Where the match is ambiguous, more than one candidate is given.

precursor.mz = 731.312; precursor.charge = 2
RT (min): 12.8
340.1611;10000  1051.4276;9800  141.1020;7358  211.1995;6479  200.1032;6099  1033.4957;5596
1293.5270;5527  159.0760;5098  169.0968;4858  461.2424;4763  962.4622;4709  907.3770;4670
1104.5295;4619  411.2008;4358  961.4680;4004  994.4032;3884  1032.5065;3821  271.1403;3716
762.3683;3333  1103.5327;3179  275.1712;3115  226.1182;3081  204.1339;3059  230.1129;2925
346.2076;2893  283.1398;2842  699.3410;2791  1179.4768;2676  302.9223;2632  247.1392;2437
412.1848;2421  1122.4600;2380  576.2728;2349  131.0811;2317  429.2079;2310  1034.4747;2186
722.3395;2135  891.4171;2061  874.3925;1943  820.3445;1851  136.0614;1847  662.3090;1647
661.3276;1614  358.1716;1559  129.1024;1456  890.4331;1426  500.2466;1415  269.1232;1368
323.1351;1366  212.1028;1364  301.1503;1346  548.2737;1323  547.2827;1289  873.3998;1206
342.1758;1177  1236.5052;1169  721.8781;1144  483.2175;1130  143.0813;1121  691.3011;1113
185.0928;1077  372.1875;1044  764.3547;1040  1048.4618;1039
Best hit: (+26)-AAGGGAGSSEDDAQSR (probable)
Theoretical neutral mass: 1460.6128 Da
Backbone bonds with an ion: 11 of 15
From protein: Golgi phosphoprotein 3 (GOLPH3, Q9H4A6)
Neutral mass: 1460.609 Da
Residues the ladder does not order: A1-A2, A13-R16
Identified fragments:
340.1611;10000[b5]  1051.4276;9800[y10]  141.1020;7358[a2]  211.1995;6479[unknown]  200.1032;6099[unknown]  1033.4957;5596[unknown]
1293.5270;5527[y14]  159.0760;5098[unknown]  169.0968;4858[b2]  461.2424;4763[y4]  962.4622;4709[unknown]  907.3770;4670[y8]
1104.5295;4619[unknown]  411.2008;4358[b6]  961.4680;4004[unknown]  994.4032;3884[y9]  1032.5065;3821[unknown]  271.1403;3716[unknown]
762.3683;3333[unknown]  1103.5327;3179[unknown]  275.1712;3115[unknown]  226.1182;3081[b3]  204.1339;3059[unknown]  230.1129;2925[unknown]
346.2076;2893[unknown]  283.1398;2842[b4]  699.3410;2791[unknown]  1179.4768;2676[y12]  302.9223;2632[unknown]  247.1392;2437[unknown]
412.1848;2421[unknown]  1122.4600;2380[y11]  576.2728;2349[y5]  131.0811;2317[unknown]  429.2079;2310[unknown]  1034.4747;2186[unknown]
722.3395;2135[unknown]  891.4171;2061[unknown]  874.3925;1943[unknown]  820.3445;1851[y7]  136.0614;1847[unknown]  662.3090;1647[unknown]
661.3276;1614[unknown]  358.1716;1559[unknown]  129.1024;1456[unknown]  890.4331;1426[unknown]  500.2466;1415[unknown]  269.1232;1368[unknown]
323.1351;1366[unknown]  212.1028;1364[unknown]  301.1503;1346[unknown]  548.2737;1323[unknown]  547.2827;1289[unknown]  873.3998;1206[unknown]
342.1758;1177[unknown]  1236.5052;1169[y13]  721.8781;1144[unknown]  483.2175;1130[unknown]  143.0813;1121[unknown]  691.3011;1113[y6]
185.0928;1077[unknown]  372.1875;1044[unknown]  764.3547;1040[unknown]  1048.4618;1039[unknown]

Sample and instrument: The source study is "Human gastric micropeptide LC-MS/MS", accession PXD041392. The sample was obtained from Homo sapiens. The sample: extract: 3-10 kDa ultrafiltration fraction. Protease: trypsin. Acquired on Orbitrap Fusion Lumos with HCD.